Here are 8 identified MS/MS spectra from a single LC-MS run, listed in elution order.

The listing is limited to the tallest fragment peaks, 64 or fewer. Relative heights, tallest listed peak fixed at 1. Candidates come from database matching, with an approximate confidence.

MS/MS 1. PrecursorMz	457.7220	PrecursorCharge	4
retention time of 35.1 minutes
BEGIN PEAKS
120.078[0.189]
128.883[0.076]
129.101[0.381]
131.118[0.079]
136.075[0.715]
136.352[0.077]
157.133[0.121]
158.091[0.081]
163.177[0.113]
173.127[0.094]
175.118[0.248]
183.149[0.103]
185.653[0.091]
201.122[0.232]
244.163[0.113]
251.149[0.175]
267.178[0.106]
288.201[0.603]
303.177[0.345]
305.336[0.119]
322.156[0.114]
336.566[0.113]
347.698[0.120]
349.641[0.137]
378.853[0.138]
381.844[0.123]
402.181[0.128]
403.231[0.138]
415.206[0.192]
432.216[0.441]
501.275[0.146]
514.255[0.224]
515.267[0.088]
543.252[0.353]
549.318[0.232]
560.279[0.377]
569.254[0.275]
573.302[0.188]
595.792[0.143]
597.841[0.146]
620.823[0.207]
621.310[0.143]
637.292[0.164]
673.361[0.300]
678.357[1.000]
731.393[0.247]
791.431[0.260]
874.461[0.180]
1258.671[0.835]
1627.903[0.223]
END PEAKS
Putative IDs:
- HLGKGHYSFYSM[+15.9949]DIR via the M+1 peak: 90%
Peak annotations:
BEGIN PEAKS
120.078[0.189] [Imm-F]
128.883[0.076] [?]
129.101[0.381] [?]
131.118[0.079] [?]
136.075[0.715] [Imm-Y]
136.352[0.077] [?]
157.133[0.121] [?]
158.091[0.081] [y1-NH3]
163.177[0.113] [?]
173.127[0.094] [?]
175.118[0.248] [y1]
183.149[0.103] [?]
185.653[0.091] [?]
201.122[0.232] [?]
244.163[0.113] [?]
251.149[0.175] [b2]
267.178[0.106] [?]
288.201[0.603] [y2]
303.177[0.345] [?]
305.336[0.119] [?]
322.156[0.114] [?]
336.566[0.113] [?]
347.698[0.120] [?]
349.641[0.137] [?]
378.853[0.138] [?]
381.844[0.123] [?]
402.181[0.128] [?]
403.231[0.138] [y3]
415.206[0.192] [?]
432.216[0.441] [?]
501.275[0.146] [?]
514.255[0.224] [b9²⁺]
515.267[0.088] [?]
543.252[0.353] [?]
549.318[0.232] [?]
560.279[0.377] [?]
569.254[0.275] [?]
573.302[0.188] [?]
595.792[0.143] [b10²⁺]
597.841[0.146] [?]
620.823[0.207] [?]
621.310[0.143] [?]
637.292[0.164] [y5]
673.361[0.300] [?]
678.357[1.000] [?]
731.393[0.247] [?]
791.431[0.260] [?]
874.461[0.180] [?]
1258.671[0.835] [?]
1627.903[0.223] [?]
END PEAKS

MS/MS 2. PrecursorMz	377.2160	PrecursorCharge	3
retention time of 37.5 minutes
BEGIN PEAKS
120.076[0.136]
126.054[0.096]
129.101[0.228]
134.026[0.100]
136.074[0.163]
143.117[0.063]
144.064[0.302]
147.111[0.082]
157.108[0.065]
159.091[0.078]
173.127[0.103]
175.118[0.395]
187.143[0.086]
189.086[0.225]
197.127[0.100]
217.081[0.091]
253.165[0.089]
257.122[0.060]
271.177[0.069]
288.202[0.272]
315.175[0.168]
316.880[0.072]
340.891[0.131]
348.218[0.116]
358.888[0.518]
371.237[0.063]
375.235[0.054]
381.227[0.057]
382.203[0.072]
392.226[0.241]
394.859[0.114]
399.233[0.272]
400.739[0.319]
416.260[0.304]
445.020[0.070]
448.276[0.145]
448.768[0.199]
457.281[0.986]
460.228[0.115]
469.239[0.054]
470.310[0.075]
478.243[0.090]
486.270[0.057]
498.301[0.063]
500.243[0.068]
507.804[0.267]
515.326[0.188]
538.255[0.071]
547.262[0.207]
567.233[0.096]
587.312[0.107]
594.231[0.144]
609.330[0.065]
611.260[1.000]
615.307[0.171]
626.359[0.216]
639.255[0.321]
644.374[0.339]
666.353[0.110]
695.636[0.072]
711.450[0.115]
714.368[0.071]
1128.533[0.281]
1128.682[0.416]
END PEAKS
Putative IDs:
- DTLREVQLR: 99%
Peak annotations:
BEGIN PEAKS
120.076[0.136] [?]
126.054[0.096] [?]
129.101[0.228] [?]
134.026[0.100] [?]
136.074[0.163] [?]
143.117[0.063] [?]
144.064[0.302] [?]
147.111[0.082] [?]
157.108[0.065] [y1-H2O]
159.091[0.078] [?]
173.127[0.103] [?]
175.118[0.395] [y1]
187.143[0.086] [?]
189.086[0.225] [a2]
197.127[0.100] [?]
217.081[0.091] [b2]
253.165[0.089] [?]
257.122[0.060] [?]
271.177[0.069] [y2-NH3]
288.202[0.272] [y2]
315.175[0.168] [?]
316.880[0.072] [?]
340.891[0.131] [?]
348.218[0.116] [?]
358.888[0.518] [?]
371.237[0.063] [internal TLR]
375.235[0.054] [?]
381.227[0.057] [?]
382.203[0.072] [?]
392.226[0.241] [y6-NH3²⁺]
394.859[0.114] [?]
399.233[0.272] [y3-NH3]
400.739[0.319] [y6²⁺]
416.260[0.304] [y3]
445.020[0.070] [?]
448.276[0.145] [y7-H2O²⁺]
448.768[0.199] [y7-NH3²⁺]
457.281[0.986] [y7²⁺]
460.228[0.115] [?]
469.239[0.054] [b4-NH3]
470.310[0.075] [?]
478.243[0.090] [?]
486.270[0.057] [b4]
498.301[0.063] [y4-NH3]
500.243[0.068] [?]
507.804[0.267] [y8²⁺]
515.326[0.188] [y4]
538.255[0.071] [?]
547.262[0.207] [?]
567.233[0.096] [?]
587.312[0.107] [a5]
594.231[0.144] [?]
609.330[0.065] [?]
611.260[1.000] [?]
615.307[0.171] [b5]
626.359[0.216] [y5-H2O]
639.255[0.321] [?]
644.374[0.339] [y5]
666.353[0.110] [?]
695.636[0.072] [?]
711.450[0.115] [?]
714.368[0.071] [?]
1128.533[0.281] [?]
1128.682[0.416] [?]
END PEAKS

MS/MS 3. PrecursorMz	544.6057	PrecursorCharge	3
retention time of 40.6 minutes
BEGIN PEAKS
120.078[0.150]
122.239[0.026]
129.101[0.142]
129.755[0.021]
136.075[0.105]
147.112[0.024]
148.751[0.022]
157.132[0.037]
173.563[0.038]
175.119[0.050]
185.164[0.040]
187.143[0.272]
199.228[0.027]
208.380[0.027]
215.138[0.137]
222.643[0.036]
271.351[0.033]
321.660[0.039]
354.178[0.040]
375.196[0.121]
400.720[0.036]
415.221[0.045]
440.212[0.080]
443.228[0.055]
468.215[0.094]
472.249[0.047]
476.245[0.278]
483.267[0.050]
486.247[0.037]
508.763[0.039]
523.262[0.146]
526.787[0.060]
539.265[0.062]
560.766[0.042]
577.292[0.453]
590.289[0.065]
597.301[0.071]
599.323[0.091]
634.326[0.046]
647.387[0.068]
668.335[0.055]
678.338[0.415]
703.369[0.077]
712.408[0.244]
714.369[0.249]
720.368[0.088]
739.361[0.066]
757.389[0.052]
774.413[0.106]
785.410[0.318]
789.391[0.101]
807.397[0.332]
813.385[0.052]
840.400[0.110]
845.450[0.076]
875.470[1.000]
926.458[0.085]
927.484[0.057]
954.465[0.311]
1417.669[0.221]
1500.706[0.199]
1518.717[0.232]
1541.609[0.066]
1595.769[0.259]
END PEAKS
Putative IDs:
- LTERGYSFTTTAER: 99%
Peak annotations:
BEGIN PEAKS
120.078[0.150] [Imm-F]
122.239[0.026] [?]
129.101[0.142] [?]
129.755[0.021] [?]
136.075[0.105] [Imm-Y]
147.112[0.024] [?]
148.751[0.022] [?]
157.132[0.037] [?]
173.563[0.038] [?]
175.119[0.050] [y1]
185.164[0.040] [?]
187.143[0.272] [a2]
199.228[0.027] [?]
208.380[0.027] [?]
215.138[0.137] [b2]
222.643[0.036] [?]
271.351[0.033] [?]
321.660[0.039] [?]
354.178[0.040] [?]
375.196[0.121] [y3]
400.720[0.036] [?]
415.221[0.045] [?]
440.212[0.080] [?]
443.228[0.055] [?]
468.215[0.094] [?]
472.249[0.047] [?]
476.245[0.278] [y4]
483.267[0.050] [?]
486.247[0.037] [?]
508.763[0.039] [?]
523.262[0.146] [?]
526.787[0.060] [?]
539.265[0.062] [?]
560.766[0.042] [?]
577.292[0.453] [y5]
590.289[0.065] [?]
597.301[0.071] [?]
599.323[0.091] [?]
634.326[0.046] [?]
647.387[0.068] [?]
668.335[0.055] [?]
678.338[0.415] [y6]
703.369[0.077] [?]
712.408[0.244] [?]
714.369[0.249] [?]
720.368[0.088] [b6]
739.361[0.066] [?]
757.389[0.052] [?]
774.413[0.106] [?]
785.410[0.318] [?]
789.391[0.101] [b7-H2O]
807.397[0.332] [b7]
813.385[0.052] [?]
840.400[0.110] [?]
845.450[0.076] [?]
875.470[1.000] [?]
926.458[0.085] [?]
927.484[0.057] [?]
954.465[0.311] [b8]
1417.669[0.221] [y12]
1500.706[0.199] [y13-H2O]
1518.717[0.232] [y13]
1541.609[0.066] [?]
1595.769[0.259] [?]
END PEAKS

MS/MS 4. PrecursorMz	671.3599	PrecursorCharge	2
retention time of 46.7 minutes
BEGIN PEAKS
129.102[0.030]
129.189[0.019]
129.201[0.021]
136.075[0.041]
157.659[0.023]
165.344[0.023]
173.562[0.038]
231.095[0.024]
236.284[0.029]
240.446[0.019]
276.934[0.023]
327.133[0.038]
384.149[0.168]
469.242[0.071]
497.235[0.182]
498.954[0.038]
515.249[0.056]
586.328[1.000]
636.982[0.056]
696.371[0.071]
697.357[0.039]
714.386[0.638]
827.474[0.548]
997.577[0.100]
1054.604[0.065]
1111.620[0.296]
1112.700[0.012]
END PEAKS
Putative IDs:
- ETGGGLIQPGGSLR: 90%
Peak annotations:
BEGIN PEAKS
129.102[0.030] [?]
129.189[0.019] [?]
129.201[0.021] [?]
136.075[0.041] [?]
157.659[0.023] [?]
165.344[0.023] [?]
173.562[0.038] [?]
231.095[0.024] [b2]
236.284[0.029] [?]
240.446[0.019] [?]
276.934[0.023] [?]
327.133[0.038] [b4-H2O]
384.149[0.168] [b5-H2O]
469.242[0.071] [?]
497.235[0.182] [b6-H2O]
498.954[0.038] [?]
515.249[0.056] [b6]
586.328[1.000] [y6]
636.982[0.056] [?]
696.371[0.071] [y7-H2O]
697.357[0.039] [y7-NH3]
714.386[0.638] [y7]
827.474[0.548] [y8]
997.577[0.100] [y10]
1054.604[0.065] [y11]
1111.620[0.296] [y12]
1112.700[0.012] [?]
END PEAKS

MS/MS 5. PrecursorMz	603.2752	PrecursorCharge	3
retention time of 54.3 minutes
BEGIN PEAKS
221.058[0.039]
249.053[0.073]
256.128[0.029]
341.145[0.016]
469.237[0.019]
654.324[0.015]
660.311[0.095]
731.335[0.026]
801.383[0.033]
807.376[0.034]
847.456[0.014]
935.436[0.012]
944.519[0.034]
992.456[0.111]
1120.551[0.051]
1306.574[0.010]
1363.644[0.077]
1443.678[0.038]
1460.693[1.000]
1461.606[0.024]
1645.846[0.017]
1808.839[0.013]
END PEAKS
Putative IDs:
- SC[+58.0055]VPGADKGQFPNLC[+58.0055]R: 90%
Peak annotations:
BEGIN PEAKS
221.058[0.039] [a2]
249.053[0.073] [b2]
256.128[0.029] [?]
341.145[0.016] [internal PGAD]
469.237[0.019] [internal PGADK]
654.324[0.015] [?]
660.311[0.095] [y5]
731.335[0.026] [?]
801.383[0.033] [?]
807.376[0.034] [y6]
847.456[0.014] [?]
935.436[0.012] [y7]
944.519[0.034] [?]
992.456[0.111] [y8]
1120.551[0.051] [y9]
1306.574[0.010] [?]
1363.644[0.077] [y12]
1443.678[0.038] [?]
1460.693[1.000] [y13]
1461.606[0.024] [?]
1645.846[0.017] [?]
1808.839[0.013] [?]
END PEAKS

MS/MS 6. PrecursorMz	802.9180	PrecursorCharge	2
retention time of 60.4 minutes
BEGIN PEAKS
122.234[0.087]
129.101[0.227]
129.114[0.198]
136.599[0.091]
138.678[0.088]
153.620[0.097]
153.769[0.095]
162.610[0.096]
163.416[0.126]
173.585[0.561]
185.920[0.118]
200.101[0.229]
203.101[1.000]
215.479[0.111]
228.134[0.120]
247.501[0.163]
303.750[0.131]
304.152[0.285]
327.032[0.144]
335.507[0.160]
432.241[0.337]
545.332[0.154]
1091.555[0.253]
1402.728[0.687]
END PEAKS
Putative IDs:
- AGALNSNDAFVLKTPS: 90%
Peak annotations:
BEGIN PEAKS
122.234[0.087] [?]
129.101[0.227] [?]
129.114[0.198] [?]
136.599[0.091] [?]
138.678[0.088] [?]
153.620[0.097] [?]
153.769[0.095] [?]
162.610[0.096] [?]
163.416[0.126] [?]
173.585[0.561] [?]
185.920[0.118] [?]
200.101[0.229] [b3]
203.101[1.000] [y2]
215.479[0.111] [?]
228.134[0.120] [internal LN]
247.501[0.163] [?]
303.750[0.131] [?]
304.152[0.285] [y3]
327.032[0.144] [?]
335.507[0.160] [?]
432.241[0.337] [y4]
545.332[0.154] [y5]
1091.555[0.253] [y10]
1402.728[0.687] [b14]
END PEAKS

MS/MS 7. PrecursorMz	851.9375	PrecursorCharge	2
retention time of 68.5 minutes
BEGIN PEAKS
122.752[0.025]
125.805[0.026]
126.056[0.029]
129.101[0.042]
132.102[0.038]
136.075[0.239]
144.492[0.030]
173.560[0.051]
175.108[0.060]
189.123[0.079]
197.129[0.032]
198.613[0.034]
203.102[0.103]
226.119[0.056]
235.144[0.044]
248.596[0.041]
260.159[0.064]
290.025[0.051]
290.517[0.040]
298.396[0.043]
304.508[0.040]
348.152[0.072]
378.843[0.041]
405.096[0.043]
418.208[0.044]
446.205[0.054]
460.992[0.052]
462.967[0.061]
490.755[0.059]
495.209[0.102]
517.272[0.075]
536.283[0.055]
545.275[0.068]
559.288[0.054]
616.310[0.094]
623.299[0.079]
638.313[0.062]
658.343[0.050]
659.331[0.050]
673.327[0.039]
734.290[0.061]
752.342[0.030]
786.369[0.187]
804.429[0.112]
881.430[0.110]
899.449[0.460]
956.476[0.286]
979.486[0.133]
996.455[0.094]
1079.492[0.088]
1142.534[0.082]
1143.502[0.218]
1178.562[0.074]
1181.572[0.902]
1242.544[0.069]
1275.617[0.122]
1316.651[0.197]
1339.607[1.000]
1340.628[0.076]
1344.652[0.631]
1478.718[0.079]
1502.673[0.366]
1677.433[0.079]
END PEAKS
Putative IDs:
- TTYEKYLGPQYVAGI: 99%
Peak annotations:
BEGIN PEAKS
122.752[0.025] [?]
125.805[0.026] [?]
126.056[0.029] [?]
129.101[0.042] [?]
132.102[0.038] [y1]
136.075[0.239] [Imm-Y]
144.492[0.030] [?]
173.560[0.051] [?]
175.108[0.060] [a2]
189.123[0.079] [y2]
197.129[0.032] [?]
198.613[0.034] [?]
203.102[0.103] [b2]
226.119[0.056] [internal PQ]
235.144[0.044] [?]
248.596[0.041] [?]
260.159[0.064] [y3]
290.025[0.051] [?]
290.517[0.040] [?]
298.396[0.043] [?]
304.508[0.040] [?]
348.152[0.072] [b3-H2O]
378.843[0.041] [?]
405.096[0.043] [?]
418.208[0.044] [?]
446.205[0.054] [internal GPQY]
460.992[0.052] [?]
462.967[0.061] [?]
490.755[0.059] [?]
495.209[0.102] [b4]
517.272[0.075] [?]
536.283[0.055] [?]
545.275[0.068] [?]
559.288[0.054] [internal PQYVA]
616.310[0.094] [internal PQYVAG]
623.299[0.079] [b5]
638.313[0.062] [?]
658.343[0.050] [?]
659.331[0.050] [?]
673.327[0.039] [?]
734.290[0.061] [?]
752.342[0.030] [?]
786.369[0.187] [b6]
804.429[0.112] [y8]
881.430[0.110] [b7-H2O]
899.449[0.460] [b7]
956.476[0.286] [b8]
979.486[0.133] [?]
996.455[0.094] [?]
1079.492[0.088] [?]
1142.534[0.082] [?]
1143.502[0.218] [?]
1178.562[0.074] [?]
1181.572[0.902] [b10]
1242.544[0.069] [?]
1275.617[0.122] [?]
1316.651[0.197] [a11]
1339.607[1.000] [?]
1340.628[0.076] [?]
1344.652[0.631] [b11]
1478.718[0.079] [?]
1502.673[0.366] [?]
1677.433[0.079] [?]
END PEAKS

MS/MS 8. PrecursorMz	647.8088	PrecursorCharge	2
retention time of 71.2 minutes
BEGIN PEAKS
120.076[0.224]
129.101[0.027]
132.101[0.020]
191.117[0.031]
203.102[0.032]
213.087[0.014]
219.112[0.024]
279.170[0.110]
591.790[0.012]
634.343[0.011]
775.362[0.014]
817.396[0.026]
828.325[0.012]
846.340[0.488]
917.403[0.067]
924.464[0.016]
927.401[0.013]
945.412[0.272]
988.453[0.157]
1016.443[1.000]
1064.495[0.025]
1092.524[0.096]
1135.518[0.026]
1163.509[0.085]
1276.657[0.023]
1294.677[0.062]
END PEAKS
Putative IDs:
- C[+58.0055]LRDGAGDVAFI: 85%
Peak annotations:
BEGIN PEAKS
120.076[0.224] [?]
129.101[0.027] [?]
132.101[0.020] [y1]
191.117[0.031] [internal AF-CO]
203.102[0.032] [?]
213.087[0.014] [?]
219.112[0.024] [internal AF]
279.170[0.110] [y2]
591.790[0.012] [?]
634.343[0.011] [?]
775.362[0.014] [?]
817.396[0.026] [?]
828.325[0.012] [b8-H2O]
846.340[0.488] [b8]
917.403[0.067] [?]
924.464[0.016] [?]
927.401[0.013] [b9-H2O]
945.412[0.272] [b9]
988.453[0.157] [a10]
1016.443[1.000] [b10]
1064.495[0.025] [?]
1092.524[0.096] [?]
1135.518[0.026] [a11]
1163.509[0.085] [b11]
1276.657[0.023] [?]
1294.677[0.062] [?]
END PEAKS

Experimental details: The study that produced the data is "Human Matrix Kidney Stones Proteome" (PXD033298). The sample analysed here came from Homo sapiens. Proteomic characterisation of human kidney matrix stones to describe their protein composition. Three stones from patients with nephrolithiasis were each analysed in up to three technical replicate LC-MS/MS runs, without a comparison group. Conditions of this sample: material: kidney matrix stone; clinical group: nephrolithiasis; extract: guanidine HCl/EDTA protein extract, tryptic digest. Protein digestion was performed with trypsin. Spectrometer: Orbitrap Fusion.